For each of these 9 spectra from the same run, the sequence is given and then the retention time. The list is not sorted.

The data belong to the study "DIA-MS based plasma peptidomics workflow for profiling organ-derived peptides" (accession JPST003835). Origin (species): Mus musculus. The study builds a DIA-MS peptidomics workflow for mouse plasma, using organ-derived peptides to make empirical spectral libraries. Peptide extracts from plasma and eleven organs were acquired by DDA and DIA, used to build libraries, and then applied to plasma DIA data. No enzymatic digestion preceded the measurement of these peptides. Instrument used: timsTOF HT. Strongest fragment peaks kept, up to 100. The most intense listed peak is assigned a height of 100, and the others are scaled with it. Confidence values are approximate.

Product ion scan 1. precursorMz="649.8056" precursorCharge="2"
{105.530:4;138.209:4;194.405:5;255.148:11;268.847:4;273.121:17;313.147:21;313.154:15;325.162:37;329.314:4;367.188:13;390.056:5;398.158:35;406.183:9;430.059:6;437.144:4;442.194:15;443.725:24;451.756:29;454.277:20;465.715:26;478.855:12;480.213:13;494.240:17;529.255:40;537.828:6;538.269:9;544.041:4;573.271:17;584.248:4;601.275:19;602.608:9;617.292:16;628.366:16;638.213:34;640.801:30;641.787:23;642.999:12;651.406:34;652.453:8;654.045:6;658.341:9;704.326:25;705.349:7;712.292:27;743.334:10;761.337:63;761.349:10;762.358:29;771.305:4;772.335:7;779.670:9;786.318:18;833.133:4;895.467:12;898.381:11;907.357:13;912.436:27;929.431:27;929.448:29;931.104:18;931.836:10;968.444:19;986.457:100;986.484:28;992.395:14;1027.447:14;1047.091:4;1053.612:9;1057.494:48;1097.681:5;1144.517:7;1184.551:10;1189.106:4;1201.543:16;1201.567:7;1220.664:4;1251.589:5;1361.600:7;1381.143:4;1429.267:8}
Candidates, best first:
1) PGSAGPAGSESEPR, probability 99%
What each peak is: [(255.15, "y2-NH3+"), (273.12, "int. GSAG"), (313.15, "b4+"), (442.19, "int. PAGSE"), (529.26, "y11++"), (538.27, "b7+"), (601.28, "y13++"), (617.29, "y5+"), (640.80, "precursor-H2O++"), (704.33, "y6+"), (743.33, "y7-H2O+"), (761.34, "y7+"), (898.38, "b11+"), (929.43, "y9+"), (968.44, "y10-H2O+"), (986.46, "y10+"), (1027.45, "b12+"), (1057.49, "y11+"), (1144.52, "y12+"), (1201.54, "y13+")]
Retention time: 6.3 min

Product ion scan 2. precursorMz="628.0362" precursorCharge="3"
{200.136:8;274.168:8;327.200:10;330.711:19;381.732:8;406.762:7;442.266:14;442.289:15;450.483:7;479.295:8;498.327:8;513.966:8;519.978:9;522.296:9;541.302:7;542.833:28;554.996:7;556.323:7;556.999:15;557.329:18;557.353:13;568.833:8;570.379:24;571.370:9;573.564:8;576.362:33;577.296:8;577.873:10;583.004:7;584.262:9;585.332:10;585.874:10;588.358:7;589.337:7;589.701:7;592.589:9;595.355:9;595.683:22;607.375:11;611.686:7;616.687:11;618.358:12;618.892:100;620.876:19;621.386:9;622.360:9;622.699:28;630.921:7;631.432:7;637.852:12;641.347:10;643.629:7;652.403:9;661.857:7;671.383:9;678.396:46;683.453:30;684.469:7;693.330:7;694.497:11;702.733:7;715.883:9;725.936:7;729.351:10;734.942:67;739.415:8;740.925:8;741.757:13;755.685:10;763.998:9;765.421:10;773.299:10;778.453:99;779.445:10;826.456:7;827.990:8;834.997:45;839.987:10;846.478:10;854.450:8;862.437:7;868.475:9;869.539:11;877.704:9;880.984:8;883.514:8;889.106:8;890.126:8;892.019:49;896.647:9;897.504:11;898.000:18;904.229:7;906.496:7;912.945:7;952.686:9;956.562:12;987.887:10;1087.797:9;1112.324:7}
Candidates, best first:
1) VNLSLDGVKSWLKPRLG, probability 99%
What each peak is: [(327.20, "b3+"), (542.83, "y9++"), (557.00, "y15+++"), (557.33, "y15+++ iso1"), (570.38, "y5+"), (620.88, "y11++"), (622.36, "precursor-NH3+++"), (678.40, "y12++"), (683.45, "y6+"), (725.94, "y13-H2O++"), (734.94, "y13++"), (778.45, "y14++"), (835.00, "y15++"), (869.54, "y7+"), (883.51, "y16-NH3++"), (892.02, "y16++"), (956.56, "y8+")]
Retention time: 40.4 min

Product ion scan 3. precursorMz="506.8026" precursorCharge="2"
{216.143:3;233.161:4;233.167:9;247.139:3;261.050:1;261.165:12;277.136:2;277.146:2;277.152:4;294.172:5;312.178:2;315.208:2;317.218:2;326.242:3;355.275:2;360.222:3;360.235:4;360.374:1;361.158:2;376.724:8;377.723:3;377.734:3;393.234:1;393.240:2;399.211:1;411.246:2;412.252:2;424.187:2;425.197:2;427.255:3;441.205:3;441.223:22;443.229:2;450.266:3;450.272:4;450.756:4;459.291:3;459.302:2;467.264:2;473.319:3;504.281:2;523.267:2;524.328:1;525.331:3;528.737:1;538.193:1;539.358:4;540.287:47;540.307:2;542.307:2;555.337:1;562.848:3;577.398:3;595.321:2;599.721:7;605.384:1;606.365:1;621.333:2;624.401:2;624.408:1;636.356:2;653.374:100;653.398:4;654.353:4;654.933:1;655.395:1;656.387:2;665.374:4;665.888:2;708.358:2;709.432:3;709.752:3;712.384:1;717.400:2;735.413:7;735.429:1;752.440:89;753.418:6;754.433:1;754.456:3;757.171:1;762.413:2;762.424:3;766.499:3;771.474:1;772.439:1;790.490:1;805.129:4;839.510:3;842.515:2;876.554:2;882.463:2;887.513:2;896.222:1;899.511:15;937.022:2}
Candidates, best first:
1) LFVLVHRE, probability 99%
What each peak is: [(233.17, "a2+"), (261.17, "b2+"), (360.22, "b3+"), (376.72, "y6++"), (393.23, "int. VHR"), (424.19, "y3-NH3+"), (441.22, "y3+"), (450.27, "y7++"), (473.32, "b4+"), (523.27, "y4-NH3+"), (540.29, "y4+"), (636.36, "y5-NH3+"), (653.37, "y5+"), (709.43, "b6+"), (735.41, "y6-NH3+"), (752.44, "y6+"), (899.51, "y7+")]
Retention time: 22.7 min

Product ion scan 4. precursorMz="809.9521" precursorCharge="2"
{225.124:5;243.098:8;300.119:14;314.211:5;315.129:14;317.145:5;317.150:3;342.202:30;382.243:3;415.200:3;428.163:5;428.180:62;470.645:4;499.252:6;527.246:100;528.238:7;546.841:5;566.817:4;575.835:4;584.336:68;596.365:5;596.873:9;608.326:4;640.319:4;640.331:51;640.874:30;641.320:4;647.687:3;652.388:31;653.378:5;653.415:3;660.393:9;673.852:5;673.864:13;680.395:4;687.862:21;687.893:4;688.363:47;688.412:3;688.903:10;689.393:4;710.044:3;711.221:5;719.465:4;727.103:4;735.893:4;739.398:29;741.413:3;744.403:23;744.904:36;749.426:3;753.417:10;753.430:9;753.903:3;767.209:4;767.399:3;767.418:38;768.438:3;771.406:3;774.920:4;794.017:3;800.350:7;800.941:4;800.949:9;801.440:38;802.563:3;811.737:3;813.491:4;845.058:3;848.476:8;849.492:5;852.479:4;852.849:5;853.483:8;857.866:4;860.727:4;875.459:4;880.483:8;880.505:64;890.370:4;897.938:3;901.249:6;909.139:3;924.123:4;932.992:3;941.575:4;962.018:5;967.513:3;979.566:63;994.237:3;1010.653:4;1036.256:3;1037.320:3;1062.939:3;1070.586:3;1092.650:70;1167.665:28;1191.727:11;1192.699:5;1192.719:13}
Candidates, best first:
1) (+42.01)-AEGQVLVLDGRGHLL, probability 99%
What each peak is: [(243.10, "b2+"), (300.12, "b3+"), (315.13, "int. EGQ"), (382.24, "y3+"), (428.18, "b4+"), (499.25, "a5+"), (527.25, "b5+"), (596.37, "y11++"), (640.33, "b6+"), (652.39, "y6+"), (660.39, "y12++"), (680.40, "y13-NH3++"), (687.86, "b13++"), (688.90, "y13++"), (735.89, "b14-NH3++"), (739.40, "b7+"), (744.40, "b14++"), (744.90, "y14-NH3++"), (753.43, "y14++"), (767.42, "y7+"), (800.94, "precursor-H2O++"), (801.44, "precursor-NH3++"), (852.48, "b8+"), (880.51, "y8+"), (967.51, "b9+"), (979.57, "y9+"), (1092.65, "y10+"), (1191.73, "y11+")]
Retention time: 41.2 min

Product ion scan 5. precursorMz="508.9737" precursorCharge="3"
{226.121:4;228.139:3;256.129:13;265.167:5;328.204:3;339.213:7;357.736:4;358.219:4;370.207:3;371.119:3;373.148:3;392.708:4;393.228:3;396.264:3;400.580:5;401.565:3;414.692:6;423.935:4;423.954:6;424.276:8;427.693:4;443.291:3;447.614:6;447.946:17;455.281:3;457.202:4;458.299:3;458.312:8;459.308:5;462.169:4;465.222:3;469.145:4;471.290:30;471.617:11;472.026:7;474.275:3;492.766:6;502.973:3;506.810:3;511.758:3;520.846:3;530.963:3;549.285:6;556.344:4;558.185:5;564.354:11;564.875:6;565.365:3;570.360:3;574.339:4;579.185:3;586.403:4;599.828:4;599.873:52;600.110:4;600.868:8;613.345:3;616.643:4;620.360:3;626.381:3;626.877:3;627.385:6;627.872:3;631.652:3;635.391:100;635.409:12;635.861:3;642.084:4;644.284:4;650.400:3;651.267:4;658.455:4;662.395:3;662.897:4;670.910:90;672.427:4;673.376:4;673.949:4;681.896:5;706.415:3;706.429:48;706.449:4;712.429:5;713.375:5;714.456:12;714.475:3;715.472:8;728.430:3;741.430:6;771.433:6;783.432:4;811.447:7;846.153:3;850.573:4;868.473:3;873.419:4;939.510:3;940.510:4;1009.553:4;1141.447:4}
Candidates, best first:
1) (+42.01)-AAAAASRAVGAKLGLR, probability 99%
What each peak is: [(256.13, "b3+"), (328.20, "y3-NH3+"), (357.74, "y7++"), (458.31, "y4+"), (471.29, "y15+++"), (502.97, "precursor-H2O+++"), (520.85, "y10++"), (564.35, "y11++"), (586.40, "y5+"), (599.87, "y12++"), (626.38, "y13-H2O++"), (626.88, "y13-NH3++"), (635.39, "y13++"), (662.40, "y14-NH3++"), (662.90, "y14-NH3++ iso1"), (670.91, "y14++"), (706.43, "y15++"), (714.46, "y7+"), (811.45, "b9+"), (868.47, "b10+"), (939.51, "b11+")]
Retention time: 28.9 min

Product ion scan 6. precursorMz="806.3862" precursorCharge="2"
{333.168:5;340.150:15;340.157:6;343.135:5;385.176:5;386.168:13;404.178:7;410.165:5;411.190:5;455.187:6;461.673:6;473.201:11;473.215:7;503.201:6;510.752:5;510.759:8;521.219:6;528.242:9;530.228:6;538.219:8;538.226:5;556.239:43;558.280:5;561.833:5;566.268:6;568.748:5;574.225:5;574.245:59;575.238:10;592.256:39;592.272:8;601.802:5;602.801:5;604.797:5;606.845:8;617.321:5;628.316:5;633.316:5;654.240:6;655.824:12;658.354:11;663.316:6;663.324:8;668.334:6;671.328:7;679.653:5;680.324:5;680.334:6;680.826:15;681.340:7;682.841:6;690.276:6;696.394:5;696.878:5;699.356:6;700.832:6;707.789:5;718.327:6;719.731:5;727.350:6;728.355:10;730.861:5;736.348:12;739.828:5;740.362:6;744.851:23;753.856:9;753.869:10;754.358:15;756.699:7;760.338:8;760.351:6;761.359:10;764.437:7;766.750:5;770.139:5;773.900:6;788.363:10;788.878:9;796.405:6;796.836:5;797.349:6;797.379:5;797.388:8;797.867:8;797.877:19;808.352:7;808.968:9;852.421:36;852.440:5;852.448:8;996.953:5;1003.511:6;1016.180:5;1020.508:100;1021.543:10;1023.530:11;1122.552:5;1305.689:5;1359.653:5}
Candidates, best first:
1) ASGSTSTPAPSRTASFS, probability 99%
What each peak is: [(340.15, "y3+"), (386.17, "b5-H2O+"), (404.18, "b5+"), (411.19, "y4+"), (473.20, "b6-H2O+"), (510.76, "y10++"), (574.25, "b7-H2O+"), (592.26, "b7+"), (604.80, "y12++"), (668.33, "y6+"), (671.33, "b15-H2O++"), (680.32, "b15++"), (727.35, "y15++"), (744.85, "b16-H2O++"), (753.87, "b16++"), (760.35, "b9+"), (797.38, "precursor-H2O++"), (797.87, "precursor-NH3++"), (852.42, "y8+"), (1020.51, "y10+"), (1359.65, "b15+")]
Retention time: 12.7 min

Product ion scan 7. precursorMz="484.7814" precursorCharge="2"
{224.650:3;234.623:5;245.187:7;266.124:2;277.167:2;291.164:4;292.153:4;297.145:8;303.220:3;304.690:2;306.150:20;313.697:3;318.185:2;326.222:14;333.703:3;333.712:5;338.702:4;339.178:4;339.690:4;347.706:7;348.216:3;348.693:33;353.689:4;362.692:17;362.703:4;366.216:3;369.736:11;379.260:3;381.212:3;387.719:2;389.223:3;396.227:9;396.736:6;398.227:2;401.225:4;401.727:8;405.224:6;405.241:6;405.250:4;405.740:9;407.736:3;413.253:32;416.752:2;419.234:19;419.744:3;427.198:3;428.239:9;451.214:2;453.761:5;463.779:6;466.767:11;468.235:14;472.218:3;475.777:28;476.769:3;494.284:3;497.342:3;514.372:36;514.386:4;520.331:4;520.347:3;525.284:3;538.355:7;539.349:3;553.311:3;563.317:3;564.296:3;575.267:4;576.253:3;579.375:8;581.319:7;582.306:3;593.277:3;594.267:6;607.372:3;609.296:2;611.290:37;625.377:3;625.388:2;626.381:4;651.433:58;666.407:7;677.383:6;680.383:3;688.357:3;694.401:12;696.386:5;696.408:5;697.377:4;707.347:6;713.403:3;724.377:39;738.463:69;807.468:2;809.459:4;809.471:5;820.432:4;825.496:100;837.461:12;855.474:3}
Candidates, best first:
1) (+42.01)-TSSHRLLL, probability 99%
What each peak is: [(245.19, "y2+"), (297.15, "b5-H2O++"), (306.15, "b5++"), (326.22, "y5++"), (353.69, "b6-H2O++"), (362.69, "b6++"), (369.74, "y6++"), (413.25, "y7++"), (419.23, "b7++"), (468.24, "int. SSHR"), (475.78, "precursor-H2O++"), (494.28, "int. SHRL"), (497.34, "y4-NH3+"), (514.37, "y4+"), (593.28, "b5-H2O+"), (594.27, "b5-NH3+"), (611.29, "b5+"), (651.43, "y5+"), (696.39, "a6+"), (707.35, "b6-NH3+"), (724.38, "b6+"), (738.46, "y6+"), (809.47, "a7+"), (820.43, "b7-NH3+"), (825.50, "y7+"), (837.46, "b7+")]
Retention time: 25.8 min

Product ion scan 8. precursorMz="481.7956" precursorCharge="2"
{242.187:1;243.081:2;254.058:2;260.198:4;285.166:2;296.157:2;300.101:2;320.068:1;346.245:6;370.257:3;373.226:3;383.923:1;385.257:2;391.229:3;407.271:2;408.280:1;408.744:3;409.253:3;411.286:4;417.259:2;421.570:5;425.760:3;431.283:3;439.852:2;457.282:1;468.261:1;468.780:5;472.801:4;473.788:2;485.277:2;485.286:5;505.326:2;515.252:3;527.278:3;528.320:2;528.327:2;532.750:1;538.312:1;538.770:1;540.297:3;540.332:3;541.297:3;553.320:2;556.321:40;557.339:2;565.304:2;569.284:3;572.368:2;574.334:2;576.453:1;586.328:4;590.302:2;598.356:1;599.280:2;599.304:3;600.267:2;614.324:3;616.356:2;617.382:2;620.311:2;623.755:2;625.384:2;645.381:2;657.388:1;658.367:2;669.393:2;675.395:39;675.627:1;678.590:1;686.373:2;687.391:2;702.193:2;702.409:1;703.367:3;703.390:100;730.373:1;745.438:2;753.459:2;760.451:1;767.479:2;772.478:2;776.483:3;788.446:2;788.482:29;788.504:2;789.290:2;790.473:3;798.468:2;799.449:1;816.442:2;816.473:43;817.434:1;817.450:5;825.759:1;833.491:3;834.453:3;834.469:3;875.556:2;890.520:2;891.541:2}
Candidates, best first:
1) AGRISAFLK, probability 99%
What each peak is: [(242.19, "y2-H2O+"), (260.20, "y2+"), (285.17, "b3+"), (407.27, "y3+"), (408.74, "b8++"), (409.25, "y7-NH3++"), (468.26, "b5-NH3+"), (485.29, "b5+"), (528.33, "a6+"), (538.31, "b6-H2O+"), (556.32, "b6+"), (675.40, "a7+"), (686.37, "b7-NH3+"), (703.39, "b7+"), (788.48, "a8+"), (798.47, "b8-H2O+"), (799.45, "b8-NH3+"), (816.47, "b8+"), (891.54, "y8+")]
Retention time: 18.1 min

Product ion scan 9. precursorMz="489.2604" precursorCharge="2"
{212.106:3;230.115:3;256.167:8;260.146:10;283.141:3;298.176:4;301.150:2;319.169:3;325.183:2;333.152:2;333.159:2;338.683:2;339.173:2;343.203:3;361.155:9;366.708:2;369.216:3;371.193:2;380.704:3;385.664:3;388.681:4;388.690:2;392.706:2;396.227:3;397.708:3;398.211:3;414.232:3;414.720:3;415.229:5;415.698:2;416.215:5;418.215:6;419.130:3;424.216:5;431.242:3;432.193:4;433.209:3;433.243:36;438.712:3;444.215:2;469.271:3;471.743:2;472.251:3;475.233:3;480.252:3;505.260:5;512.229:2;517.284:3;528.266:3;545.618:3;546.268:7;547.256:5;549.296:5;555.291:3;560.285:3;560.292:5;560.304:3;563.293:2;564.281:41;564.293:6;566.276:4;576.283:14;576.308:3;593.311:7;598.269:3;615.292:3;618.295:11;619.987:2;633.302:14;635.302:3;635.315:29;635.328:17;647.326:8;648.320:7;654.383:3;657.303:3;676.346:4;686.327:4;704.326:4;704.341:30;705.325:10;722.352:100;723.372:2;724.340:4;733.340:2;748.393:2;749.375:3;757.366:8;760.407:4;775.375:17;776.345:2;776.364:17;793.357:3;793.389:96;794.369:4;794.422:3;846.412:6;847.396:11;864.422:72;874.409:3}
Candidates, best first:
1) LAASAMKSQA, probability 99%
What each peak is: [(212.11, "int. AAS-H2O"), (230.12, "int. AAS"), (256.17, "b3+"), (260.15, "int. MK"), (301.15, "int. AASA"), (325.18, "b4-H2O+"), (343.20, "b4+"), (361.16, "int. ASAM"), (380.70, "b8++"), (388.68, "y8-NH3++"), (396.23, "b5-H2O+"), (414.23, "b5+"), (415.23, "y4-H2O+"), (416.22, "y4-NH3+"), (418.22, "int. SAMK"), (433.24, "y4+"), (475.23, "int. MKSQ"), (480.25, "precursor-H2O++"), (546.27, "y5-H2O+"), (547.26, "y5-NH3+"), (564.28, "y5+"), (618.30, "y6-NH3+"), (635.32, "y6+"), (704.34, "y7-H2O+"), (705.33, "y7-NH3+"), (722.35, "y7+"), (760.41, "b8+"), (775.38, "y8-H2O+"), (776.36, "y8-NH3+"), (793.39, "y8+"), (846.41, "y9-H2O+"), (847.40, "y9-NH3+"), (864.42, "y9+")]
Retention time: 8.7 min